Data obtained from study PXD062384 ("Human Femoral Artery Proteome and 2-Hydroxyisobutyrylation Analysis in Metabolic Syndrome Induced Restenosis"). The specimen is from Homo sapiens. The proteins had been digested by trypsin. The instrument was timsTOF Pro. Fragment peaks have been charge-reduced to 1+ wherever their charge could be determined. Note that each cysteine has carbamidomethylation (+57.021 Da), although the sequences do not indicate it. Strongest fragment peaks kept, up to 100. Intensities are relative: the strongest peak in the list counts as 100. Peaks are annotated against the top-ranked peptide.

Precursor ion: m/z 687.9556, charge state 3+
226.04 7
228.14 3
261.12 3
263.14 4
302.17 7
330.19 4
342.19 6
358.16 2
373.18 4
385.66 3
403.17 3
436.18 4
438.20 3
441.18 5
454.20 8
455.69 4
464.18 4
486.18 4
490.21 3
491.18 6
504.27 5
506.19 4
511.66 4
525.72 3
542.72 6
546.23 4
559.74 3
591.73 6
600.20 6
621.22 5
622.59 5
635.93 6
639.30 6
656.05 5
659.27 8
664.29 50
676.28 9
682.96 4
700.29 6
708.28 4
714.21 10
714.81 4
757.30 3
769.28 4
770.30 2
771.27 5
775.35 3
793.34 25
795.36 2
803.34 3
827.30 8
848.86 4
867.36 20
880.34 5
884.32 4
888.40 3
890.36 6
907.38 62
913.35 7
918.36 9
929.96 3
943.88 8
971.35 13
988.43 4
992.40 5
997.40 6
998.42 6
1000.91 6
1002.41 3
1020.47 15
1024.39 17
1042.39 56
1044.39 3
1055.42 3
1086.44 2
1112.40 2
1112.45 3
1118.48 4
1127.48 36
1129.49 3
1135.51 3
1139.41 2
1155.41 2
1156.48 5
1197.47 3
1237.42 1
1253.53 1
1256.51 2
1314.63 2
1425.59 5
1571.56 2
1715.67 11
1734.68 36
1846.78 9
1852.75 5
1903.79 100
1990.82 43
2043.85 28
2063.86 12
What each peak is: {"504.27": "y4+", "664.29": "y5+ +C", "793.34": "y6+ +E", "907.38": "y7+ +N", "454.20": "y7++", "1020.47": "y8+ +I", "1135.51": "y9+ +D", "867.36": "y14++", "1846.78": "y15+ +L", "1903.79": "y16+ +G", "1990.82": "y17+ +S", "464.18": "b9++", "1042.39": "b10+ +D", "373.18": "y3-H2O+", "890.36": "y7-NH3+", "1118.48": "y9-NH3+", "559.74": "y9-NH3++", "1715.67": "y14-H2O+", "943.88": "y16-NH3++", "1024.39": "b10-H2O+", "771.27": "b14-NH3++", "228.14": "internal IN", "403.17": "internal ECL"}
Leading candidate: ASGLGDHCEDINECLEDK (almost certain, 99%)
Mods: only the fixed ones
Molecular formula: C81H128N24O35S2
Monoisotopic mass: 2060.8415 Da
Precursor error: +1.7 ppm
Explained intensity: 52%
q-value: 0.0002
From protein: Latent-transforming growth factor beta-binding protein 1 (LTBP1, Q14766)
Location: 1152-1169
Measured neutral mass: 2060.845 Da
Residues the ladder does not order: G5-E9, L15-K18